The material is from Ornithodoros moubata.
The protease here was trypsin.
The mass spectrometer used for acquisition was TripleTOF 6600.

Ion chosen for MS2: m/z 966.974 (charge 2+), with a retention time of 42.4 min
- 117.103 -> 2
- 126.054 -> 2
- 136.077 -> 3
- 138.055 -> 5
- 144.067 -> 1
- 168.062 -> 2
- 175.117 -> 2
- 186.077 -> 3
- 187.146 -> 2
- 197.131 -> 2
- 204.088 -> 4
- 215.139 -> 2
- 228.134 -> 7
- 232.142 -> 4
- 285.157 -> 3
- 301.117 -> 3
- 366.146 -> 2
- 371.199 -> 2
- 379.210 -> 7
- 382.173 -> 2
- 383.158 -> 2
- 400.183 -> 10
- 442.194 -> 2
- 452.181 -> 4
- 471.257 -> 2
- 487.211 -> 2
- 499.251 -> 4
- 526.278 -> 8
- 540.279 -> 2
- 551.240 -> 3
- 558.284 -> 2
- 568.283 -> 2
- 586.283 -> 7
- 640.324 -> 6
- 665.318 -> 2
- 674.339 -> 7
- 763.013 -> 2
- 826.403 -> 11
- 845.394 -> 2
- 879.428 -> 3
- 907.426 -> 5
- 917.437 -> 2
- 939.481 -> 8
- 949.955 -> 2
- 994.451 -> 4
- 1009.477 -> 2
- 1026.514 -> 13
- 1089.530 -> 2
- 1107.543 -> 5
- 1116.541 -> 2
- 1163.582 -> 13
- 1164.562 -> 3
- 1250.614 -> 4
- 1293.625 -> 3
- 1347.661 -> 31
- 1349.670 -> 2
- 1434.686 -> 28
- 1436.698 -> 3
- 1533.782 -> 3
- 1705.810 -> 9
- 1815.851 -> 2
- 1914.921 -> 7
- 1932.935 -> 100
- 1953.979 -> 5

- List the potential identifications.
  VQGDVSPSHSLWNFFGR (confidence 0.99)

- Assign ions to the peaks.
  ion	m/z
y1	175.117
y2	232.142
y3	379.210
y4	526.278
y5	640.324
y6	826.403
y7	939.481
y8	1026.514
y9	1163.582
y10	1250.614
y11	1347.661
y11^2	674.339
y12	1434.686
y13	1533.782
y15	1705.810
y16^2	917.437
b2	228.134
b3	285.157
b4	400.183
b5	499.251
b6	586.283
b9	907.426
b10	994.451
b11	1107.543
b12	1293.625
y8-NH3	1009.477
y16-H2O	1815.851
b4-H2O	382.173
b4-NH3	383.158
b6-H2O	568.283
b7-H2O	665.318
b11-H2O	1089.530
a5	471.257
a6	558.284
a9	879.428
precursor	1932.935